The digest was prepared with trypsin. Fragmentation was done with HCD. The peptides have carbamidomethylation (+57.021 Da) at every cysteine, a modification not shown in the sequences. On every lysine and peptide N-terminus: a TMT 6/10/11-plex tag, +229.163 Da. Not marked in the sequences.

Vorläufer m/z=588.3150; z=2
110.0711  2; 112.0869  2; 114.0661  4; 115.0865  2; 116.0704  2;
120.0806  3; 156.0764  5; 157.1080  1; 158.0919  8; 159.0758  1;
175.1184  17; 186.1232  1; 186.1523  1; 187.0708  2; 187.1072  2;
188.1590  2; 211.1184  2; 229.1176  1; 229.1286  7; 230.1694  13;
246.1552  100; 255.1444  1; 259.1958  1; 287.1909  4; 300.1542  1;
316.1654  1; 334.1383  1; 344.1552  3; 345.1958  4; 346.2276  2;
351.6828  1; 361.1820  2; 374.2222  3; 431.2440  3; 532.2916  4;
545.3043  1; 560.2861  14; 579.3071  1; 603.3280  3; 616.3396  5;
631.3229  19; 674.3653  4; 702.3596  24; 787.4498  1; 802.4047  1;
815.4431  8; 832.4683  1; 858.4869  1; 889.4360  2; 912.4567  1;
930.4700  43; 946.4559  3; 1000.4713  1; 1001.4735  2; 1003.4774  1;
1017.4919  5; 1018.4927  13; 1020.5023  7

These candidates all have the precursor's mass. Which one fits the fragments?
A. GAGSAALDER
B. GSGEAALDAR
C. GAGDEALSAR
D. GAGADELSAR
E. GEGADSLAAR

GSGEAALDAR, candidate B.

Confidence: 99%
Matched peaks:
| m/z | ion |
|---|---|
| 175.1184 | y1 |
| 246.1552 | y2 |
| 361.1820 | y3 |
| 545.3043 | y5 |
| 616.3396 | y6 |
| 802.4047 | y8 |
| 889.4360 | y9 |
| 287.1909 | b1 |
| 374.2222 | b2 |
| 431.2440 | b3 |
| 560.2861 | b4 |
| 631.3229 | b5 |
| 702.3596 | b6 |
| 815.4431 | b7 |
| 930.4700 | b8 |
| 157.1080 | y1-H2O |
| 158.0919 | y1-NH3 |
| 229.1286 | y2-NH3 |
| 344.1552 | y3-NH3 |
| 912.4567 | b8-H2O |
| 259.1958 | a1 |
| 346.2276 | a2 |
| 532.2916 | a4 |
| 603.3280 | a5 |
| 674.3653 | a6 |
| 787.4498 | a7 |
| 579.3071 | prec-H2O++ |
| 159.0758 | int GE-CO |
| 187.0708 | int GE |
| 229.1176 | int LD |
| 300.1542 | int ALD |
| 112.0869 | R-NH3 immonium |
| 230.1694 | whole tag |